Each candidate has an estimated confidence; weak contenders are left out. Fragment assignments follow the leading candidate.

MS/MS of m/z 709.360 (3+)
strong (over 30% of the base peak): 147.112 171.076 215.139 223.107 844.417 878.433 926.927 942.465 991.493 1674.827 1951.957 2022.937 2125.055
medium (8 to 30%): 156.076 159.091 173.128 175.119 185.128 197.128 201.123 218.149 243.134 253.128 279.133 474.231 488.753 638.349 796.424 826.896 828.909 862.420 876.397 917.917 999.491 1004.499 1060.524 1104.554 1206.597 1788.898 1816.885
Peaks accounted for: 147.112 is y1+, 215.139 is a2+, 243.134 is b2+, 796.424 is y14++, 828.909 is b14-H2O++, 844.417 is y8+, 942.465 is y16++, 991.493 is y9+, 1004.499 is b8-H2O+, 1104.554 is y10+, 1674.827 is b14+, 1788.898 is a16+, 1816.885 is b16+
Match: ELYERPPHLFAIADAAYK with a sodium ion in place of a proton (+21.982 Da); the site is not settled (40%)

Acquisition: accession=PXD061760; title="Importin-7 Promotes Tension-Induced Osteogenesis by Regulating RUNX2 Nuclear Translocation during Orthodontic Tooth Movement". Source species: Rattus norvegicus. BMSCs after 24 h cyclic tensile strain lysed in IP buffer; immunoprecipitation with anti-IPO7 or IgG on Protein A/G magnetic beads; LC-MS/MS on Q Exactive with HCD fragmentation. The sample: material: bone marrow mesenchymal stem cells (lysate); pull-down: anti-IPO7 antibody; extract: immunoprecipitate. Cleavage enzyme: trypsin. Acquired on Q Exactive. Processing: isotope clusters collapsed and converted to charge 1; other peaks left as measured.